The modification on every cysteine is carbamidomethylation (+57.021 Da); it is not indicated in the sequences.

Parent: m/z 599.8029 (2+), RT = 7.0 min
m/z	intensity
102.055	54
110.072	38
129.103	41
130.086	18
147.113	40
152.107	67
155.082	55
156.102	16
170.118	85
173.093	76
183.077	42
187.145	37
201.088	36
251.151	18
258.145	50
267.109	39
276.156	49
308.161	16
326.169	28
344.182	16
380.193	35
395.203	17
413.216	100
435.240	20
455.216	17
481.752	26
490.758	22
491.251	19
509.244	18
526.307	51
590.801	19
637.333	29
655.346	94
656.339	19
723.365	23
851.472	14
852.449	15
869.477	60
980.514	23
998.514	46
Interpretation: EAEK[hydroxyisobutyryl]ELHEK (prob. 90%)
PTMs: hydroxyisobutyrylation on K4
Precursor error: +2.9 ppm
Bond coverage: 7 of 8
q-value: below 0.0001
Neutral mass: 1197.591 Da
Residues whose order the peaks leave open: E1-A2
Interpreted peaks: a1 (102.055), Imm-H (110.072), y1-H2O (129.103), y1-NH3 (130.086), y1 (147.113), a2 (173.093), b2-H2O (183.077), b2 (201.088), int. LH (251.151), y2-H2O (258.145), int. HE (267.109), y2 (276.156), int. EK[hydroxyisobutyryl]-H2O (326.169), int. EK[hydroxyisobutyryl] (344.182), int. ELH (380.193), y3-H2O (395.203), y3 (413.216), y6^2 (435.240), y7-H2O^2 (490.758), y7-NH3^2 (491.251), y4 (526.307), p-H2O^2 (590.801), y5-H2O (637.333), y5 (655.346), y6-H2O (851.472), y6-NH3 (852.449), y6 (869.477), y7-H2O (980.514), y7 (998.514)

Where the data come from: Species: Mus musculus. Cleavage enzyme: trypsin. Fragmentation was carried out by HCD, with Q Exactive Plus as the instrument.